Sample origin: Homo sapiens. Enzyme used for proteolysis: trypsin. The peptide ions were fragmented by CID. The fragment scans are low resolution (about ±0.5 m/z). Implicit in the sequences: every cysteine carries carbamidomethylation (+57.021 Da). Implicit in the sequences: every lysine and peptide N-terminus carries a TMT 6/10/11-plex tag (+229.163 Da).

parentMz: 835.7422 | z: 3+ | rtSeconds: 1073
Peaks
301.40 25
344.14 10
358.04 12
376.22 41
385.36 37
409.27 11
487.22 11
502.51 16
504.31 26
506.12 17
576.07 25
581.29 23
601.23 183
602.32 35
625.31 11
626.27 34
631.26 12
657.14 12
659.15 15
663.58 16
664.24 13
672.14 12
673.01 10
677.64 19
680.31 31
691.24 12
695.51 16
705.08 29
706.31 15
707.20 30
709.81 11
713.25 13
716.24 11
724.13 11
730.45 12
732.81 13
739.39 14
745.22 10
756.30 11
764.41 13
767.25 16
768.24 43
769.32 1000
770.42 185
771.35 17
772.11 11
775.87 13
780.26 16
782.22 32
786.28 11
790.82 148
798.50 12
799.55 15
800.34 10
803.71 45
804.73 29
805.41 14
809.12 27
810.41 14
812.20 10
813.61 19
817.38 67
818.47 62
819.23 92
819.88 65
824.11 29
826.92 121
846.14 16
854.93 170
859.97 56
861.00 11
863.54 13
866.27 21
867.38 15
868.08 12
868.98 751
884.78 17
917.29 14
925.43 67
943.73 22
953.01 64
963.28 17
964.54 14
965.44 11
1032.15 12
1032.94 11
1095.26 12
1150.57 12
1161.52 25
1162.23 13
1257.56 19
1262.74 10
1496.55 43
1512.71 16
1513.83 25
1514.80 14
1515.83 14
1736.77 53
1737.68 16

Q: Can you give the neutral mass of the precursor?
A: The calculation (m/z − 1.00728) × 3 returns 2504.205 Da.

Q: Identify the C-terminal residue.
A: Lysine, i.e. K.

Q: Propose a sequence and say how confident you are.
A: QGSEHTYESCGDGVPAPQK
Reliability: very strong, 99%

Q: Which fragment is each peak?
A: y1 +K 376.22; y2 +Q 504.31; y3 +P 601.23; y3++ 301.40; y5 +PA 769.32; y5++ 385.36; y7 +GV 925.43; b5 768.24; b8 +TYE 1161.52; b8++ 581.29; b12++ 790.82; b14 +GV 1736.77; b14++ 868.98; b16++ +PA 953.01; b14-H2O++ 859.97; b16-H2O++ 943.73; b13++ or y13++ 819.23; y3 isotope 602.32; y5 isotope 770.42

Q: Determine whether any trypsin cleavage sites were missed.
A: Zero missed sites.

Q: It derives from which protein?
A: Ubiquitin carboxyl-terminal hydrolase 36 (USP36, Q9P275), residues 84 to 102.

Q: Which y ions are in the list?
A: y1, y2, y3, y5 and y7.